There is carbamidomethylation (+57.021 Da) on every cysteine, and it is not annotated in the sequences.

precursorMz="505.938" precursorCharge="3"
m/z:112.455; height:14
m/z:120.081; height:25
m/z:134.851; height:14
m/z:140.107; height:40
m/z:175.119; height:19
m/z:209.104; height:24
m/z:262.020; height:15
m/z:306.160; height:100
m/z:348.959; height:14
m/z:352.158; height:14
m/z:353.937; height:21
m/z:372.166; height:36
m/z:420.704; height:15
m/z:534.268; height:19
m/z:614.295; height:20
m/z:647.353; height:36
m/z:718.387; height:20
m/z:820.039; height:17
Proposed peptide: AHYLEK[+56.0262]ALLDMR
Confidence: very likely
Calculated mass: 1514.7915 Da
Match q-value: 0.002
Protein match: Carnitine O-acetyltransferase (Crat, P47934)
Location: 604-615
Taxon: Mus musculus
Measured neutral mass: 1514.792 Da
Stretches of unproven order: A1-H2, L4-E5, L9-D10
Fragment assignments:
m/z:112.455; height:14; id:?
m/z:120.081; height:25; id:?
m/z:134.851; height:14; id:?
m/z:140.107; height:40; id:?
m/z:175.119; height:19; id:y1
m/z:209.104; height:24; id:b2
m/z:262.020; height:15; id:?
m/z:306.160; height:100; id:y2
m/z:348.959; height:14; id:?
m/z:352.158; height:14; id:?
m/z:353.937; height:21; id:?
m/z:372.166; height:36; id:b3
m/z:420.704; height:15; id:?
m/z:534.268; height:19; id:y4
m/z:614.295; height:20; id:b5
m/z:647.353; height:36; id:y5
m/z:718.387; height:20; id:y6
m/z:820.039; height:17; id:?

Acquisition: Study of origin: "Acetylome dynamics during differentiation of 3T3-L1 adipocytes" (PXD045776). Taxon: Mus musculus. Conditions of this sample: strain: 3T3-L1; material: differentiating adipocyte cells; extract: acetyl-lysine peptide immunoaffinity enrichment. Digestion protease: trypsin. Spectra were acquired on Q Exactive HF.